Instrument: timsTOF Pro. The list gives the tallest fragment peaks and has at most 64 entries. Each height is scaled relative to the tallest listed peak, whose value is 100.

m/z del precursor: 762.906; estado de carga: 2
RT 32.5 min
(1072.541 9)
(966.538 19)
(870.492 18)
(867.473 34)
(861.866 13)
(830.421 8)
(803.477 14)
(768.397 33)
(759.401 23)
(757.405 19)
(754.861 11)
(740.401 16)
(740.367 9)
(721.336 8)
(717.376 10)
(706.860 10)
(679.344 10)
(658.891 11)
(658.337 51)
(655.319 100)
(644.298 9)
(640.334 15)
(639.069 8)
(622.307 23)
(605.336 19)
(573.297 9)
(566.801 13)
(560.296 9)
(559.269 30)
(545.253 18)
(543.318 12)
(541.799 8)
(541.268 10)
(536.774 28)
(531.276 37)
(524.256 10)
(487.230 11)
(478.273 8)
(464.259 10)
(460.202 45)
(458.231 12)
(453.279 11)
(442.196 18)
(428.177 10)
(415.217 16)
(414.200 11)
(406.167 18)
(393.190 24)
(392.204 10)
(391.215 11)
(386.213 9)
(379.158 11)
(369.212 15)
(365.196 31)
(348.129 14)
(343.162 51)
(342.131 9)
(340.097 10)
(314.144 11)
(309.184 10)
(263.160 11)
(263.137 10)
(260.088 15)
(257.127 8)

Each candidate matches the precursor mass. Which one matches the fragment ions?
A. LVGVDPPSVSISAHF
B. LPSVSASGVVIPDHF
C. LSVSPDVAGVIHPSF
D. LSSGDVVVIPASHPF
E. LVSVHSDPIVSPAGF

D fits best. b and y ions that find a matching peak: 0 for A, 0 for B, 1 for C, 11 for D and 0 for E.

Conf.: almost certain
Peaks accounted for: 263.137: y2 | 487.230: y4 | 655.319: y6 | 768.397: y7 | 867.473: y8 | 966.538: y9 | 460.202: b5 | 559.269: b6 | 658.337: b7 | 757.405: b8 | 870.492: b9 | 442.196: b5-H2O | 640.334: b7-H2O | 531.276: a6 | 260.088: SGD internal | 369.212: IPAS internal